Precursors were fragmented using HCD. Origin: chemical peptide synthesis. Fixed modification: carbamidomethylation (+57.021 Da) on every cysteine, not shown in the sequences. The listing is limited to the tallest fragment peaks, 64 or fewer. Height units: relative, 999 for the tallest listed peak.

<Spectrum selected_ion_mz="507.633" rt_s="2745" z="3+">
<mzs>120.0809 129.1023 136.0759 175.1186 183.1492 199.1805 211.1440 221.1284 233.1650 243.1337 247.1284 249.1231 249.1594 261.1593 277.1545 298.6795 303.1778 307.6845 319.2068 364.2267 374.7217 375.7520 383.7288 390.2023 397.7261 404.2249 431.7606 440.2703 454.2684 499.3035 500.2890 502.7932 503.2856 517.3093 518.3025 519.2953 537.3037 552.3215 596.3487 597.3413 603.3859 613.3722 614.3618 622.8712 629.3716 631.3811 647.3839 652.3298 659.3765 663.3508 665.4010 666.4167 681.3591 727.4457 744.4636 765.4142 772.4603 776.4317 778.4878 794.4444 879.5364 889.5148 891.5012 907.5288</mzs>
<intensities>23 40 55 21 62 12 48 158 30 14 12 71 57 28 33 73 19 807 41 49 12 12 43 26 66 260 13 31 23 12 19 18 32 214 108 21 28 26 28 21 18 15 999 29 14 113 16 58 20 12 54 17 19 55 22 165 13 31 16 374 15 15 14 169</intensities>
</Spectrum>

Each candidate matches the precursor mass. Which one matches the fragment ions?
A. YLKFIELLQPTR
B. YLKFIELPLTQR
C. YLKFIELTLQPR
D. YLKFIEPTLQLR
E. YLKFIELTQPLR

B, YLKFIELPLTQR.

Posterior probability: 0.99
Interpreted peaks: y1 (175.1186), y2 (303.1778), y3 (404.2249), y4 (517.3093), y5 (614.3618), y5²⁺ (307.6845), y6 (727.4457), y6²⁺ (364.2267), y10²⁺ (622.8712), b2 (277.1545), b4 (552.3215), b5 (665.4010), b6 (794.4444), b6²⁺ (397.7261), b7 (907.5288), b7²⁺ (454.2684), b8²⁺ (502.7932), y4-H2O (499.3035), y5-H2O (596.3487), y5-NH3 (597.3413), y5-H2O²⁺ (298.6795), b6-H2O (776.4317), b7-H2O (889.5148), a2 (249.1594), a7 (879.5364), int LP-CO (183.1492), int LP (211.1440), int FI-CO (233.1650), int IE (243.1337), int FI (261.1593), int FIE (390.2023), int FIEL (503.2856), immonium F (120.0809), immonium Y (136.0759)